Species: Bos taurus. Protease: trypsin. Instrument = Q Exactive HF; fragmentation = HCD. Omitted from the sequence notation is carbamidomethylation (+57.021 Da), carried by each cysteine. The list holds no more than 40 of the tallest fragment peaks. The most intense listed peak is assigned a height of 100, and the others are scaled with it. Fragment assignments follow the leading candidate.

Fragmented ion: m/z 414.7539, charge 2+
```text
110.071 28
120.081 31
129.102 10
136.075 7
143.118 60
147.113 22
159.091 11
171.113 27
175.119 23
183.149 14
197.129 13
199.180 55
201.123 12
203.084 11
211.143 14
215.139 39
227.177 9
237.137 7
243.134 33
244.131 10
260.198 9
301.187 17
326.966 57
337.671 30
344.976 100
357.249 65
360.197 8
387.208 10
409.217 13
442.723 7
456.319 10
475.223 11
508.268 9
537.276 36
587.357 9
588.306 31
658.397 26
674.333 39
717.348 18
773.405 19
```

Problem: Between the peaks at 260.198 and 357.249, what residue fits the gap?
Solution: The observed gap, 97.051, agrees with the residue mass of proline (P), 97.053.

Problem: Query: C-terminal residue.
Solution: The residue is lysine (K).

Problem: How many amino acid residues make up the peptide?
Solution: Number of residues: 8.

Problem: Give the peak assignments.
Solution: 147.113 is y1, 260.198 is y2, 357.249 is y3, 456.319 is y4, 587.357 is y5, 658.397 is y6, 171.113 is b2, 129.102 is y1-H2O, 143.118 is a2

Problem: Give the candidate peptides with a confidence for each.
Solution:
1. GLAMVPLK | firm, 99%

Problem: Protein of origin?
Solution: Aldehyde oxidase 1 (AOX1, P48034), residues 1007 to 1014 (shared; other genes: 1).